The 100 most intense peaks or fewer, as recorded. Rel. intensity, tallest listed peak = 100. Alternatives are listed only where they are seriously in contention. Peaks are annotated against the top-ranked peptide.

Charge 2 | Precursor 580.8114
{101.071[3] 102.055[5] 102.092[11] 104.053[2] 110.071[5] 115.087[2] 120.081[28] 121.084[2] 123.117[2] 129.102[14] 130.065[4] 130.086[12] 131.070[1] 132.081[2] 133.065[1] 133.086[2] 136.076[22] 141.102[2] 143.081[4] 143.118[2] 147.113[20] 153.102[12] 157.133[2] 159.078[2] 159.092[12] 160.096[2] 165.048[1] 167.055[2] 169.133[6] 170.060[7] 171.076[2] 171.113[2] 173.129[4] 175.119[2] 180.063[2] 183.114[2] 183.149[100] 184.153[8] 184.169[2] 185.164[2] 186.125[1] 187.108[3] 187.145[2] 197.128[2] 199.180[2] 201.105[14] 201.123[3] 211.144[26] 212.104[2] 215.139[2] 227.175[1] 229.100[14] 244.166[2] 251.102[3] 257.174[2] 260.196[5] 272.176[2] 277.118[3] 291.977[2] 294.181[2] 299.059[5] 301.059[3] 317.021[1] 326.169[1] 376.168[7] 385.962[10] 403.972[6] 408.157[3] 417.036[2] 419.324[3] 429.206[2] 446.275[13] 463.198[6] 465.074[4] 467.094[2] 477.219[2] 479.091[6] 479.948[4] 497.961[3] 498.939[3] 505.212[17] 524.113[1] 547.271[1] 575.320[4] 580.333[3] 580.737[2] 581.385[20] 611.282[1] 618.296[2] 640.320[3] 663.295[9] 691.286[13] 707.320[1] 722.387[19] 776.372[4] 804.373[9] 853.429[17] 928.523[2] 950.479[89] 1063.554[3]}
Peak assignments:
  147.113 y1
  260.196 y2
  446.275 y3
  575.320 y4
  722.387 y5
  853.429 y6
  950.479 y7
  211.144 b2
  129.102 y1-18
  130.086 y1-17
  183.149 a2
  201.105 int. PM-28
  229.100 int. PM
  277.118 int. FE
  376.168 int. PMF
  408.157 int. MFE
  463.198 int. FEW
  505.212 int. PMFE
  691.286 int. PMFEW
  804.373 int. PMFEWL
  102.055 imm(E)
  104.053 imm(M)
  120.081 imm(F)
  159.092 imm(W)
  121.084 imm(F) M+1
  160.096 imm(W) M+1
  184.153 a2 M+1
Best candidate: PLPMFEWLK
Estimated probability: 0.99
Lower-ranked matches: none in contention
Modifications: none; Theoretical neutral mass: 1159.6100 Da; Bond coverage: 7 of 8; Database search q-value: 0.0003; Taxon: Danio rerio

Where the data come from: The sample was prepared from Danio rerio. Proteins were digested with trypsin. The instrument used was Q Exactive. Note that fragments of known charge are reported as if singly charged.